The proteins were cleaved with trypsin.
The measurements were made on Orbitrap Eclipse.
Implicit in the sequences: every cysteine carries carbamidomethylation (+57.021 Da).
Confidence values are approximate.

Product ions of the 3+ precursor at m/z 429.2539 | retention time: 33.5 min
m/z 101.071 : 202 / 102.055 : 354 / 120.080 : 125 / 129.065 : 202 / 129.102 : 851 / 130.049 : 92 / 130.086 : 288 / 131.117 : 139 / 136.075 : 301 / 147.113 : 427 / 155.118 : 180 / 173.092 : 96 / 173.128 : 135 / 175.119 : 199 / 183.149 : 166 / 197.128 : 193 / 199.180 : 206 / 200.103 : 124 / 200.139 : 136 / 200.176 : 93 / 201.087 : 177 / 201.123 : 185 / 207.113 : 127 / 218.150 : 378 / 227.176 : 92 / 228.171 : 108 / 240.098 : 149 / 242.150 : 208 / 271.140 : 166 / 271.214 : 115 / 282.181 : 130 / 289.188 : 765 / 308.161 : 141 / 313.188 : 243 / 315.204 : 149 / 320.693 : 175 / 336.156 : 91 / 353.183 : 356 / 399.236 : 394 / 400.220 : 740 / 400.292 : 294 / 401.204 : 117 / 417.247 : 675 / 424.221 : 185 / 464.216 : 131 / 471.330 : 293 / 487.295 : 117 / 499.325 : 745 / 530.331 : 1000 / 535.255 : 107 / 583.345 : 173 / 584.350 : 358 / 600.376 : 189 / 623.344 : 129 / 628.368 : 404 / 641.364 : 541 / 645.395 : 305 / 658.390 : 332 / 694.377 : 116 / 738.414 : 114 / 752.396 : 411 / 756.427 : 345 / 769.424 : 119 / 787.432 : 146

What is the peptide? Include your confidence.
KVSLAEQIQAAK [0.99]

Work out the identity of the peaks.
101.071  Imm-Q
102.055  Imm-E
129.102  y_1-18
130.086  y_1-17
147.113  y_1
173.092  AE-28 internal
200.103  QA internal
200.139  y_2-18
200.176  a_2
201.087  AE internal
201.123  y_2-17
218.150  y_2
228.171  b_2
242.150  QI internal
271.140  QAA internal
289.188  y_3
313.188  IQA internal
315.204  b_3
399.236  y_4-18
400.220  y_4-17
401.204  SLAE internal
417.247  y_4
471.330  a_5
499.325  b_5
530.331  y_5
600.376  a_6
628.368  b_6
641.364  y_6-17
658.390  y_6
738.414  b_7-18
756.427  b_7
769.424  y_7-18
787.432  y_7

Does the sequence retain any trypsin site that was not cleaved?
1; cleavage was missed after K1.

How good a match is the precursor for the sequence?
Calc. m/z 429.2540, error -0.2 ppm.